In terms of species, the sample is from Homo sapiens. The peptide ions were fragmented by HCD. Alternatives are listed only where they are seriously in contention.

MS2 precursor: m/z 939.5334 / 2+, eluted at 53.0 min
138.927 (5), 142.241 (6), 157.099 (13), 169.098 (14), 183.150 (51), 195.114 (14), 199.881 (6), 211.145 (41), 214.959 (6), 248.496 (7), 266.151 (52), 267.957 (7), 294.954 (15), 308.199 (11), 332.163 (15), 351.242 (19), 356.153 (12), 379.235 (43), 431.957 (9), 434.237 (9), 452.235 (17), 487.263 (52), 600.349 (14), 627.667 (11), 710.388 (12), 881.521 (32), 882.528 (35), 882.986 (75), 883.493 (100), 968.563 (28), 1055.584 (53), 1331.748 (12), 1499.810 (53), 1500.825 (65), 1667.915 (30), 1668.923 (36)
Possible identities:
1. LPPAPAYLSSPLALPSQR, 99%
Molecular formula: C87H140N22O24
Calculated mass: 1877.0411 Da
Precursor mass error: +5.9 ppm
Taxon: Homo sapiens
Measured neutral mass: 1877.052 Da
Stretches of unproven order: P5-A6, P11-A13, P15-R18
Ions assigned: y4 at 487.263, y5 at 600.349, y8 at 881.521, y9 at 968.563, y10 at 1055.584, y12 at 1331.748, y14 at 1499.810, y16 at 1667.915, y17(2+) at 882.986, b2 at 211.145, b3 at 308.199, b4 at 379.235, b7 at 710.388, a2 at 183.150, a4 at 351.242, internal PA at 169.098, internal PP at 195.114, internal PPA at 266.151, internal PAY at 332.163, internal PPAPA at 434.237, y8 isotope at 882.528, y17(2+) isotope at 883.493, y14 isotope at 1500.825, y16 isotope at 1668.923